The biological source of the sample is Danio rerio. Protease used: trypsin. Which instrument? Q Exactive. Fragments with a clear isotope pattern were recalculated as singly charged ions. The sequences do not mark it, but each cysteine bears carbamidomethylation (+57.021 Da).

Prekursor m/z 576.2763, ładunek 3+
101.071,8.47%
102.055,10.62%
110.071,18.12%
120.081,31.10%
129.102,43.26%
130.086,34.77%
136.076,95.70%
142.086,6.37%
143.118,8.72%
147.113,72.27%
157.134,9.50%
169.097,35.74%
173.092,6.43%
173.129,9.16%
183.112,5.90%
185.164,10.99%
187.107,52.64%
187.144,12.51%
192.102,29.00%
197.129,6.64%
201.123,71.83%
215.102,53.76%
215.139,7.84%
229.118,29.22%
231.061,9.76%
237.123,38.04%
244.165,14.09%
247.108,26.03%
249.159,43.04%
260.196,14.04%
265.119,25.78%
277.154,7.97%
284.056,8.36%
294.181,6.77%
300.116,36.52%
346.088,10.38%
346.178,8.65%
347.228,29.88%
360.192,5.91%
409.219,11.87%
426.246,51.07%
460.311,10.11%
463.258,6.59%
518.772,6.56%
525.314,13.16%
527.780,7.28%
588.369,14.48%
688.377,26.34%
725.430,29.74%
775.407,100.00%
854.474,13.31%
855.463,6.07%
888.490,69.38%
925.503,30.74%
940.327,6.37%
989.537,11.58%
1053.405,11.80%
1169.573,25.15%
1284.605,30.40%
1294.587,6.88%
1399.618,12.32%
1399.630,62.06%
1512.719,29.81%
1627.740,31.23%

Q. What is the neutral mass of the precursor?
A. That works out to 1725.807 Da: (m/z − 1.00728) × 3.

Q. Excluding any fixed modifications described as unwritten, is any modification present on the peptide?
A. No modification to report.

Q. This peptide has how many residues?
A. 15 amino acid residues.

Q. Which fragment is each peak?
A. imm(Q) at 101.07; imm(E) at 102.06; imm(H) at 110.07; y1-18 at 129.10; y1-17 at 130.09; y1 at 147.11; a2 at 187.11; b2 at 215.10; y2 at 260.20; int(DDD) at 346.09; y3 at 347.23; y4 at 460.31; y8(2+) at 463.26; y9-18(2+) at 518.77; y9(2+) at 527.78; y5 at 588.37; y6 at 725.43; y7 at 854.47; y8 at 925.50; y10 at 1169.57; y11 at 1284.61; y12 at 1399.63; y13 at 1512.72; y14 at 1627.74

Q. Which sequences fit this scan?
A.
  VDLDDDEAEHQLSLK: 99%

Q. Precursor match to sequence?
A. The theoretical m/z is 576.2759, which gives an error of +0.8 ppm.

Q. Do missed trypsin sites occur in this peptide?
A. There are none.